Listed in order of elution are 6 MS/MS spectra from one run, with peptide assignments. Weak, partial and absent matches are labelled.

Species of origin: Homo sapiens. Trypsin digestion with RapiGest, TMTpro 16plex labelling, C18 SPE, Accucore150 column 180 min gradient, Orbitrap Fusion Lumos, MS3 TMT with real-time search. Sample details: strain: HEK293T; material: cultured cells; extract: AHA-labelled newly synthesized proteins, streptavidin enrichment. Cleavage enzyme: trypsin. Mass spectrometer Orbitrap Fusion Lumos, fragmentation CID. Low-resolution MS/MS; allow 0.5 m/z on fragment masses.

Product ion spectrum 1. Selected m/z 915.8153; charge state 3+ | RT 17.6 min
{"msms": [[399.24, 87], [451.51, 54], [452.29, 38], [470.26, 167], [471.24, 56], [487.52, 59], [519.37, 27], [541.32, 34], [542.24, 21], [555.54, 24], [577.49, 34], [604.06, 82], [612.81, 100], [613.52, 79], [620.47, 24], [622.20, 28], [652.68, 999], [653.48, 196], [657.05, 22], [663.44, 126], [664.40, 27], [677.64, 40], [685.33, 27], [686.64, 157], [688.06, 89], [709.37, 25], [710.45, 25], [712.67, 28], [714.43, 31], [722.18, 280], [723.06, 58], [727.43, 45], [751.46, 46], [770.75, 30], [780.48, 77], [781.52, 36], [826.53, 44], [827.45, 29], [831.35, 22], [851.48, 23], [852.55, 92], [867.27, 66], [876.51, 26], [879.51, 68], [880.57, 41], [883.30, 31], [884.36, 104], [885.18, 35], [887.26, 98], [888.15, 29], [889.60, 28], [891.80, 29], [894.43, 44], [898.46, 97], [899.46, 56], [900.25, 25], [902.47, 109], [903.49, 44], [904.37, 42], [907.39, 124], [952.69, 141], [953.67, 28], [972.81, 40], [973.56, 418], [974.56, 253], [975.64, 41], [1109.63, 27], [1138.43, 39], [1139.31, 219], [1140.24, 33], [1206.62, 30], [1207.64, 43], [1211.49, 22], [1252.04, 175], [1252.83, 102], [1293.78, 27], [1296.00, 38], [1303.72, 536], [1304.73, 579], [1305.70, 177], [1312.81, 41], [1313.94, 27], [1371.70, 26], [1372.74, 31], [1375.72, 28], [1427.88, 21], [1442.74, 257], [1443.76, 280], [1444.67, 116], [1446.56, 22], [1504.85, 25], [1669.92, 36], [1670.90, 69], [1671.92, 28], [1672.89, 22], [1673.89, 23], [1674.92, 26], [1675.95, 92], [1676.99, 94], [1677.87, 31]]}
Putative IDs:
- (tmtpro)-ESAAPAAAPTAEAPPPSVVTRPEPQ - high, 99%
Peak assignments:
470.26 → y4+
727.43 → y6+
826.53 → y7+
1109.63 → y10+
1206.62 → y11+
604.06 → y11++
1303.72 → y12+
652.68 → y12++
688.06 → y13++
1675.95 → y16+
887.26 → y17++
663.44 → b4+
902.47 → b7+
973.56 → b8+
1371.70 → b12+
686.64 → b12++
1442.74 → b13+
722.18 → b13++
1252.04 → b23++
709.37 → y6-H2O+
471.24 → y4+ 13C
664.40 → b4+ 13C
827.45 → y7+ 13C
903.49 → b7+ 13C
974.56 → b8+ 13C
1443.76 → b13+ 13C
1676.99 → y16+ 13C

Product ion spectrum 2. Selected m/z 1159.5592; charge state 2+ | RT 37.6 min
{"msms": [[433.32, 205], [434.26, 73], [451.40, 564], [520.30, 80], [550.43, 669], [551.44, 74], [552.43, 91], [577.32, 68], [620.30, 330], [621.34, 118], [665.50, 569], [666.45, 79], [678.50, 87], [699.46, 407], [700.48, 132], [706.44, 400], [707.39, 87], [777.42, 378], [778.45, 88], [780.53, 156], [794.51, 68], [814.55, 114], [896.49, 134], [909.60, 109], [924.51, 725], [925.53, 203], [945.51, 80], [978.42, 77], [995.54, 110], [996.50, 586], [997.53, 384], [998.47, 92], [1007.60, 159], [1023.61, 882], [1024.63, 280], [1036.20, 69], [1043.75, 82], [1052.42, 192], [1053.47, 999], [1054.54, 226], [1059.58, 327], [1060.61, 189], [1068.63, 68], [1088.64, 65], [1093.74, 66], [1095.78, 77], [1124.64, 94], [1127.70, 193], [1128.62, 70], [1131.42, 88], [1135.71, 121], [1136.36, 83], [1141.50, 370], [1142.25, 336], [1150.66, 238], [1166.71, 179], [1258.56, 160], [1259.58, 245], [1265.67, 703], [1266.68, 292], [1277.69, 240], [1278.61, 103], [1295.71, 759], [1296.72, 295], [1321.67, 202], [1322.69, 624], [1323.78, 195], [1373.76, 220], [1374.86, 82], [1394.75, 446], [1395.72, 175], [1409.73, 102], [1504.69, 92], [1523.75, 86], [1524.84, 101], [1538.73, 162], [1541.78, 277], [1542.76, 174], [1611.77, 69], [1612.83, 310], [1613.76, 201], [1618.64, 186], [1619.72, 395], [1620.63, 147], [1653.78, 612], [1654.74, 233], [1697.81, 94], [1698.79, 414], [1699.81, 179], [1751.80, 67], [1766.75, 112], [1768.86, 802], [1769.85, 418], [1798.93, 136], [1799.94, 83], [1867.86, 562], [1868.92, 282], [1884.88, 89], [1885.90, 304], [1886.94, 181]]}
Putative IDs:
- (tmtpro)-EADSSSDYVN(deam)MDFTK(tmtpro) - fairly high, 95%
Peak assignments:
451.40 → y1+
552.43 → y2+
699.46 → y3+
814.55 → y4+
945.51 → y5+
1060.61 → y6+
1322.69 → y8+
1524.84 → y10+
1611.77 → y11+
1698.79 → y12+
1884.88 → y14+
620.30 → b3+
707.39 → b4+
794.51 → b5+
996.50 → b7+
1258.56 → b9+
1373.76 → b10+
1504.69 → b11+
1619.72 → b12+
1766.75 → b13+
1867.86 → b14+
433.32 → y1-H2O+
978.42 → b7-H2O+
1141.50 → b8-H2O+
1150.66 → prec-H2O++
621.34 → b3+ 13C
700.48 → y3+ 13C
997.53 → b7+ 13C
1323.78 → y8+ 13C
1374.86 → b10+ 13C
1620.63 → b12+ 13C
1699.81 → y12+ 13C
1868.92 → b14+ 13C

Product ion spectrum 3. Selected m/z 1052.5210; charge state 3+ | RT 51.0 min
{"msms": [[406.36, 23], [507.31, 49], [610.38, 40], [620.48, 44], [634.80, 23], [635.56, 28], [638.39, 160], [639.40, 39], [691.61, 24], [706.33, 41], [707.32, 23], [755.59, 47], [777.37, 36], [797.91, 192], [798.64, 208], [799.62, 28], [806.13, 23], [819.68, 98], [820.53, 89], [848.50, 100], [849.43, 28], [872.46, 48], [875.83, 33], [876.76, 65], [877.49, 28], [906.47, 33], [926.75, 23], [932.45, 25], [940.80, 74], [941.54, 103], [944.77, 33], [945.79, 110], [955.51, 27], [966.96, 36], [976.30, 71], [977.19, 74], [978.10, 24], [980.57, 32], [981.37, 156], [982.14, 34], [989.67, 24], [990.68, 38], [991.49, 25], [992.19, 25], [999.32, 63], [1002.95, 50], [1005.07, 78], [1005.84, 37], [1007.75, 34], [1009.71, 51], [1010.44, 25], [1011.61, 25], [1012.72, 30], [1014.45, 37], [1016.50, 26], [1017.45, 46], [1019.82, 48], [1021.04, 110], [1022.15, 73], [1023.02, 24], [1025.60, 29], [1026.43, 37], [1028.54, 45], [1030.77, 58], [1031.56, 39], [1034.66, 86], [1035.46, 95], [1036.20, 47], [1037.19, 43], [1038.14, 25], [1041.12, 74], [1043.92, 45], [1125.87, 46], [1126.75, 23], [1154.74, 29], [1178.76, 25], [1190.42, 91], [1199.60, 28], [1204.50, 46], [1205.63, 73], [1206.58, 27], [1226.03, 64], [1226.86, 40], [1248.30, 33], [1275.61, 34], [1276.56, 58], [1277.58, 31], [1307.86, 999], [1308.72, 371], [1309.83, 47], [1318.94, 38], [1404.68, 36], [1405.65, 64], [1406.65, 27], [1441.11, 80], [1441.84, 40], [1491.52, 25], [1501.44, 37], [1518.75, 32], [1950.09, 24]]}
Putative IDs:
- (tmtpro)-EQVHQGGVELQQ(deam)LEAGLQEAGEEDTR - very low, 35%
- (tmtpro)-EQVHQGGVELQ(deam)QLEAGLQEAGEEDTR - very low, 25%
- (tmtpro)-EQVHQGGVELQQLEAGLQ(deam)EAGEEDTR - very low, 10%
- (tmtpro)-EQVHQ(deam)GGVELQQLEAGLQEAGEEDTR - very low, 5%
Peak assignments (first sequence):
706.33 → y6+
777.37 → y7+
906.47 → y8+
1034.66 → y9+
1204.50 → y11+
1275.61 → y12+
638.39 → y12++
1404.68 → y13+
1248.30 → y23++
798.64 → b4+
819.68 → b12++
1005.07 → b16++
1190.42 → b19++
1441.11 → b24++
1016.50 → y9-H2O+
1017.45 → y9-NH3+
406.36 → a1+
707.32 → y6+ 13C
799.62 → b4+ 13C

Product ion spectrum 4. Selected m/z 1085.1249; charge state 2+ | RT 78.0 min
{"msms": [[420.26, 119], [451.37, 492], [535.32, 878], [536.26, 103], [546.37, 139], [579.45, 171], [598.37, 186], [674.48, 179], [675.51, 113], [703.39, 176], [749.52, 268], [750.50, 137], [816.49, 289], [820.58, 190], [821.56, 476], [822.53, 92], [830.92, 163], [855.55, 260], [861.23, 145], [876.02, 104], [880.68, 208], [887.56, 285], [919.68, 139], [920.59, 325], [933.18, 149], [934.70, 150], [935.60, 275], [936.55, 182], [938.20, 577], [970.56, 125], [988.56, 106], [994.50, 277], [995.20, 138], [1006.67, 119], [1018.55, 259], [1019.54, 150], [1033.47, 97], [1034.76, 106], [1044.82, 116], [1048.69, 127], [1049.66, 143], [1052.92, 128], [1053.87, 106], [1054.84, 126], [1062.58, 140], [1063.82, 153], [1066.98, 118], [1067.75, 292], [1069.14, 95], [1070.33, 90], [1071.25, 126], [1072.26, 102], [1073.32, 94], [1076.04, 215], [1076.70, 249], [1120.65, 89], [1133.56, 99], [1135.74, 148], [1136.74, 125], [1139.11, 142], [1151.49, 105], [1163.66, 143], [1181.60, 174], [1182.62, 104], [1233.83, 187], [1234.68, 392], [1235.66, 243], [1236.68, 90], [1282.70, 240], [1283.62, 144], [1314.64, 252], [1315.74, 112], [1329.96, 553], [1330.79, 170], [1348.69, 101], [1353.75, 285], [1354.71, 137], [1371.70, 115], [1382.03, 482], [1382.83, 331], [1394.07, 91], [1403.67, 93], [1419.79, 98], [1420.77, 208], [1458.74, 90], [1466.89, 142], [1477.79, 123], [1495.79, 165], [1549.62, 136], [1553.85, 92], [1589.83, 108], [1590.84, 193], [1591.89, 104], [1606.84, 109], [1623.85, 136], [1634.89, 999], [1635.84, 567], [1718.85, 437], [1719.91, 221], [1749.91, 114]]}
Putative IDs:
- (tmtpro)-AAVQFLN(deam)NAWGIQK(tmtpro) - fairly high, 90%
- (tmtpro)-AAVQFLNN(deam)AWGIQK(tmtpro) - very low, 10%
Peak assignments (first sequence):
451.37 → y1+
579.45 → y2+
749.52 → y4+
935.60 → y5+
1006.67 → y6+
1120.65 → y7+
1235.66 → y8+
1348.69 → y9+
1495.79 → y10+
1623.85 → y11+
546.37 → b3+
674.48 → b4+
821.56 → b5+
934.70 → b6+
1049.66 → b7+
1163.66 → b8+
1234.68 → b9+
1420.77 → b10+
1477.79 → b11+
1590.84 → b12+
1718.85 → b13+
1606.84 → y11-NH3+
750.50 → y4+ 13C
822.53 → b5+ 13C
936.55 → y5+ 13C
1236.68 → y8+ 13C
1591.89 → b12+ 13C
1719.91 → b13+ 13C

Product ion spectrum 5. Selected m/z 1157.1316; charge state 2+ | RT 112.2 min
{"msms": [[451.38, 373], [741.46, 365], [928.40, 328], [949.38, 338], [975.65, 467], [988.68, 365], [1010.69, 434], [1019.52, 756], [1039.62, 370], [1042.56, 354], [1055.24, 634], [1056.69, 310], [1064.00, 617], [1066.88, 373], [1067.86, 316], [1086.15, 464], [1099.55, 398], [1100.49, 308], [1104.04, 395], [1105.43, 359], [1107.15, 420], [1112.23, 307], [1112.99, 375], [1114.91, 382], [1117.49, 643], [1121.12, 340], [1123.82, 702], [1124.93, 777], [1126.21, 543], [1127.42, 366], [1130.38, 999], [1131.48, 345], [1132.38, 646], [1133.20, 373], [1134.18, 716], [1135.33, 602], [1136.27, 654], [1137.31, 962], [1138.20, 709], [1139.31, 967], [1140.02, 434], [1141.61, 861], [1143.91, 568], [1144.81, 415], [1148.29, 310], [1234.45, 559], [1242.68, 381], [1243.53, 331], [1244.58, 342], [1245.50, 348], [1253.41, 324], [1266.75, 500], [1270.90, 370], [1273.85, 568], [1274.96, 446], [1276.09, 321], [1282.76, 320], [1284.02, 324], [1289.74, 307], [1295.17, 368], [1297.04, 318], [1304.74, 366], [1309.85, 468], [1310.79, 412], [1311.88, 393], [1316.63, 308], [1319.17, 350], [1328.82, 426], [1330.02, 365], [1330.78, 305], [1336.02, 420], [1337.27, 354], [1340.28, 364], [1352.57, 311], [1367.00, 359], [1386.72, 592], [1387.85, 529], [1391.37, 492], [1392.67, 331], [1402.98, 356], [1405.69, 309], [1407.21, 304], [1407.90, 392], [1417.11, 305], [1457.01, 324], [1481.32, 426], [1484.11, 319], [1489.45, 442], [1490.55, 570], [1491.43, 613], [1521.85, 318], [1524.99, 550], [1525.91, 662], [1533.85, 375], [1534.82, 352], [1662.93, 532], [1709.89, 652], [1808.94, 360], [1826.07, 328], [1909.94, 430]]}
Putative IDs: not identified

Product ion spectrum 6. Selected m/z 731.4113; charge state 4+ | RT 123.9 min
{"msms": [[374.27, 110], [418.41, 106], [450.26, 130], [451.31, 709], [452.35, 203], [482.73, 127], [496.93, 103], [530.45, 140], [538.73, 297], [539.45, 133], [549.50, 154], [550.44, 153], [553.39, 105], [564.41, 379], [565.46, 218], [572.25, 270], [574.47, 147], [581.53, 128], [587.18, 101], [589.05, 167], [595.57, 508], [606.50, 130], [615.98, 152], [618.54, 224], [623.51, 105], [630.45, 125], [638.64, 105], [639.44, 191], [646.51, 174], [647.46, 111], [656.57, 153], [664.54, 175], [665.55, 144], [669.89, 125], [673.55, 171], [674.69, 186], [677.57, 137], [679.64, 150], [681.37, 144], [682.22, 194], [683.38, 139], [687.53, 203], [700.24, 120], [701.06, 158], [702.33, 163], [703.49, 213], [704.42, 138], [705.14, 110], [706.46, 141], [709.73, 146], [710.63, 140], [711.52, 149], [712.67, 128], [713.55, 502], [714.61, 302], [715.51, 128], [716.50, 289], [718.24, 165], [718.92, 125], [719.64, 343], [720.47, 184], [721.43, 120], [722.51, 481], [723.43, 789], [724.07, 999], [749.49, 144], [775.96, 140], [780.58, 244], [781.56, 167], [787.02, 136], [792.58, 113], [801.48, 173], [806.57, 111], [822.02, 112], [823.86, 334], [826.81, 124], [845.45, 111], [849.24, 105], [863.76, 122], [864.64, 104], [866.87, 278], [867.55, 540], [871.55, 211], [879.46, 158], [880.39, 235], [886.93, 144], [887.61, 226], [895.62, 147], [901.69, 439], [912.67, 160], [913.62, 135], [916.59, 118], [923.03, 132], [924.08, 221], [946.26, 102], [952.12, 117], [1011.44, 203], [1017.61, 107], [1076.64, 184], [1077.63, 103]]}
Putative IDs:
- (tmtpro)-LDLSNNDISSLPYSLGNLHLK(tmtpro) as its M+1 isotope - medium, 65%
- (tmtpro)-LDLSNNDISSLPYSLGN(deam)LHLK(tmtpro) - very low, 35%
Peak assignments (first sequence):
451.31 → y1+
564.41 → y2+
723.43 → y10++
823.86 → y12++
418.41 → b1+
646.51 → b3+
1076.64 → b7+
595.57 → b8++
912.67 → b14++
452.35 → y1+ 13C
1077.63 → b7+ 13C